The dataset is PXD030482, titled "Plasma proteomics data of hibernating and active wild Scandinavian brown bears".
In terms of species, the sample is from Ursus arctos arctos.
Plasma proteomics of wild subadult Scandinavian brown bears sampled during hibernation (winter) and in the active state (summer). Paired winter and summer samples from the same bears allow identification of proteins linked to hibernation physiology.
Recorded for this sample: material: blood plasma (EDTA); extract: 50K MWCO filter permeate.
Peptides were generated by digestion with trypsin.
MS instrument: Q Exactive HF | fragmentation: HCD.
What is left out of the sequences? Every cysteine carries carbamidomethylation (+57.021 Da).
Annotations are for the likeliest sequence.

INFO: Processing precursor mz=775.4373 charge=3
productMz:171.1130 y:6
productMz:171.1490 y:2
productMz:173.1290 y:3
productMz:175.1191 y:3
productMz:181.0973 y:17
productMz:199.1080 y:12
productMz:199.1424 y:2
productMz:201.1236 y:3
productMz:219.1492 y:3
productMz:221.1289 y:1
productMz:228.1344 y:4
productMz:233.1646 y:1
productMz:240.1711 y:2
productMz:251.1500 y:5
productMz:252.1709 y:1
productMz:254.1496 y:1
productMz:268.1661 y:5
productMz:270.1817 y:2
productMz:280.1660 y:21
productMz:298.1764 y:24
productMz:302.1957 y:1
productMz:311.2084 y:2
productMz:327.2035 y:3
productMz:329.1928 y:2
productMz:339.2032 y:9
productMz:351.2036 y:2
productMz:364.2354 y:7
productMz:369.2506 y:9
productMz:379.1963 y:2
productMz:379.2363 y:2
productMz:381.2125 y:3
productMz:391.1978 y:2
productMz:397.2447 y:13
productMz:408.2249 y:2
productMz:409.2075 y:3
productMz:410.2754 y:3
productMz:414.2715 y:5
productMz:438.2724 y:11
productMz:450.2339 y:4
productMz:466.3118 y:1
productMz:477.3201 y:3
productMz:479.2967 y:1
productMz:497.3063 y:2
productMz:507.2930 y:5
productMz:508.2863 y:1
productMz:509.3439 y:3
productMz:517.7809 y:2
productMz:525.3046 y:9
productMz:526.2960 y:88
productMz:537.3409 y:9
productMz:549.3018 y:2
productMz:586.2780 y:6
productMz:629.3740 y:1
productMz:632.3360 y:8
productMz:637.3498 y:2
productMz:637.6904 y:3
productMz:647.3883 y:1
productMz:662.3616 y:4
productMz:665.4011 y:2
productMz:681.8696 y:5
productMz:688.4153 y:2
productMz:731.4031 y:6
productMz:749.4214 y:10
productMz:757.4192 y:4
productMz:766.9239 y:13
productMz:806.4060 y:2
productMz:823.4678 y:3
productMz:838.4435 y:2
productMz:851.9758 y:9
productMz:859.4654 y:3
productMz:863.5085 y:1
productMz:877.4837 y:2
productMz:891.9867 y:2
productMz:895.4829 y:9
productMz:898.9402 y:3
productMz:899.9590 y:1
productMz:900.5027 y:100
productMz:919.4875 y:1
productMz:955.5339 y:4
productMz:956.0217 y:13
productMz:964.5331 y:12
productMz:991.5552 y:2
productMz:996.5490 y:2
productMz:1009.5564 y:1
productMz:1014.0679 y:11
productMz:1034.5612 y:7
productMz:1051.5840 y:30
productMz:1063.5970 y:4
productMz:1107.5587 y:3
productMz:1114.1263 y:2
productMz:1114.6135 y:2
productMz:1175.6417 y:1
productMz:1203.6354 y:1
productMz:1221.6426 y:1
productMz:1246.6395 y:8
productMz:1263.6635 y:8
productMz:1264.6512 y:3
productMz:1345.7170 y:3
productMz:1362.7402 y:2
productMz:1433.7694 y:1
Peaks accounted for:
175.1191: y1
329.1928: y3
586.2780: y5
1051.5840: y9
526.2960: y9²⁺
1263.6635: y11
632.3360: y11²⁺
1362.7402: y12
681.8696: y12²⁺
731.4031: y13²⁺
766.9239: y14²⁺
823.4678: y15²⁺
851.9758: y16²⁺
900.5027: y17²⁺
964.5331: y18²⁺
1014.0679: y19²⁺
1063.5970: y20²⁺
1114.1263: y21²⁺
199.1080: b2
298.1764: b3
397.2447: b4
525.3046: b5
838.4435: y7-NH3
1034.5612: y9-NH3
517.7809: y9-NH3²⁺
1246.6395: y11-NH3
1345.7170: y12-NH3
891.9867: y17-NH3²⁺
955.5339: y18-H2O²⁺
956.0217: y18-NH3²⁺
181.0973: b2-H2O
280.1660: b3-H2O
379.2363: b4-H2O
507.2930: b5-H2O
171.1130: a2
270.1817: a3
369.2506: a4
497.3063: a5
171.1490: int(VV-CO)
173.1290: int(TV-CO)
199.1424: int(VV)
201.1236: int(TV)
228.1344: int(VQ)
268.1661: int(PGI)
327.2035: int(VVQ)
339.2032: int(PGIA)
409.2075: int(VPDP)
438.2724: int(PGIAV)
466.3118: int(PVLR)
537.3409: int(PGIAVV)
Candidates:
#1 PTVVQPGIAVVPDPVLRPCPGR 0.99
Modifications: only the fixed ones
Formula: C104H174N30O28S
Monoisotopic mass: 2323.2835 Da
Precursor error: +2.8 ppm
Share of listed intensity explained: 80%
Precursor neutral mass: 2323.290 Da
Termini: one end was not made by the enzyme
Order not fixed by the main ion series: P12-D13, P14-R17, P18-C19, P20-G21